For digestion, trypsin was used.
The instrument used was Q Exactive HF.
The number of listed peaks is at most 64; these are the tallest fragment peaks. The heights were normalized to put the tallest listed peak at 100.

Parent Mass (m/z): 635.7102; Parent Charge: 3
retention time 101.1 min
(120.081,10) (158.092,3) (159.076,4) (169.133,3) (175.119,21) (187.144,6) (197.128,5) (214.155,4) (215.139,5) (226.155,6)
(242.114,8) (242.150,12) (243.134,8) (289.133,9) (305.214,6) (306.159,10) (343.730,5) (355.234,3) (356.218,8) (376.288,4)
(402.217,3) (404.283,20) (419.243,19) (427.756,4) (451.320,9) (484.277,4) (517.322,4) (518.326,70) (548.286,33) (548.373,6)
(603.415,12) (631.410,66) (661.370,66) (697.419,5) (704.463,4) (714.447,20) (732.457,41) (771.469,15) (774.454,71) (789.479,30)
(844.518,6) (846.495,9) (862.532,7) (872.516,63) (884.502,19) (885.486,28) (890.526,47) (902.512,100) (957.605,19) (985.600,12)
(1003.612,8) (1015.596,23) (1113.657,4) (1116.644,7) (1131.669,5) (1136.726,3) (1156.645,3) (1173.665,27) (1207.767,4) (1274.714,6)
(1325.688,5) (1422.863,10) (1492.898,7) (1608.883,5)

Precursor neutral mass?
In daltons, 1904.109, from (m/z − 1.00728) × 3.

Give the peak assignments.
y1+ (175.119), y2+ (306.159), y3+ (419.243), y4+ (548.286), y5+ (661.370), y6+ (774.454), y7+ (902.512), y8+ (1015.596), y9+ (1116.644), y10+ (1173.665), y11+ (1274.714), b1+ (404.283), b2+ (518.326), b3+ (631.410), b4+ (732.457), b5+ (789.479), b6+ (890.526), b7+ (1003.612), b8+ (1131.669), y1-NH3+ (158.092), y2-NH3+ (289.133), y3-NH3+ (402.217), y7-H2O+ (884.502), y7-NH3+ (885.486), y10-NH3+ (1156.645), b4-H2O+ (714.447), b5-H2O+ (771.469), b6-H2O+ (872.516), b7-H2O+ (985.600), b8-H2O+ (1113.657), a1+ (376.288), a3+ (603.415), a4+ (704.463), a6+ (862.532), internal-TG (159.076), internal-LT-CO (187.144), internal-LT-H2O (197.128), internal-IQ-CO (214.155), internal-LT (215.139), internal-IQ (242.150), internal-LE (243.134), internal-IQL (355.234), internal-LLE (356.218), internal-QLLE (484.277), whole tag (305.214)

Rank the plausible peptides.
(+304.21)-VNLTGTIQLLEIMR (near certain, 99%)